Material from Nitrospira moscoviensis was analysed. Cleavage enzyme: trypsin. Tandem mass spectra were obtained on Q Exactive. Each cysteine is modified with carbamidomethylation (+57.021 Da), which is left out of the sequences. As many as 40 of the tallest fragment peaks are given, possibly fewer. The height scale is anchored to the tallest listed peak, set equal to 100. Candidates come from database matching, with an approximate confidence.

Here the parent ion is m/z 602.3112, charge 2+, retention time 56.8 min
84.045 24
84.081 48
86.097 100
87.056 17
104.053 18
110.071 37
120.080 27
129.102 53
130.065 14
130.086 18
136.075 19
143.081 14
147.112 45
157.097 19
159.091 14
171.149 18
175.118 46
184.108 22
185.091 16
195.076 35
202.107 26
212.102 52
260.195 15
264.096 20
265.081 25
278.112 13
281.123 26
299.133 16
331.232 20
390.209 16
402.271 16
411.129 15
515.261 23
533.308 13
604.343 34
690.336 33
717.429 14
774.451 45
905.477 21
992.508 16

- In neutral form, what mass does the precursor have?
  In daltons, 1202.608, from (m/z − 1.00728) × 2.

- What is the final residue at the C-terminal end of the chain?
  Lysine (K).

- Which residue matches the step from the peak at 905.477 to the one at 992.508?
  With a residue mass of 87.032, serine (S) matches the gap of 87.031.

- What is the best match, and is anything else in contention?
  NPSMGLAMAAIK (confident)

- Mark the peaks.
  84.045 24 unassigned
84.081 48 imm. K-NH3
86.097 100 imm. L/I
87.056 17 a1
104.053 18 imm. M
110.071 37 unassigned
120.080 27 unassigned
129.102 53 y1-H2O
130.065 14 unassigned
130.086 18 y1-NH3
136.075 19 unassigned
143.081 14 AA internal
147.112 45 y1
157.097 19 PS-CO internal
159.091 14 unassigned
171.149 18 unassigned
175.118 46 unassigned
184.108 22 a2
185.091 16 PS internal
195.076 35 b2-NH3
202.107 26 unassigned
212.102 52 b2
260.195 15 y2
264.096 20 unassigned
265.081 25 unassigned
278.112 13 unassigned
281.123 26 b3-H2O
299.133 16 b3
331.232 20 y3
390.209 16 unassigned
402.271 16 y4
411.129 15 unassigned
515.261 23 unassigned
533.308 13 y5
604.343 34 y6
690.336 33 unassigned
717.429 14 y7
774.451 45 y8
905.477 21 y9
992.508 16 y10

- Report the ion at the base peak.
  m/z 86.097 is imm. L/I: the immonium ion of leucine or isoleucine.

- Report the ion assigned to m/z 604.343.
  The peak at m/z 604.343 belongs to y6, i.e. the last 6 residues (AMAAIK), charge 1+.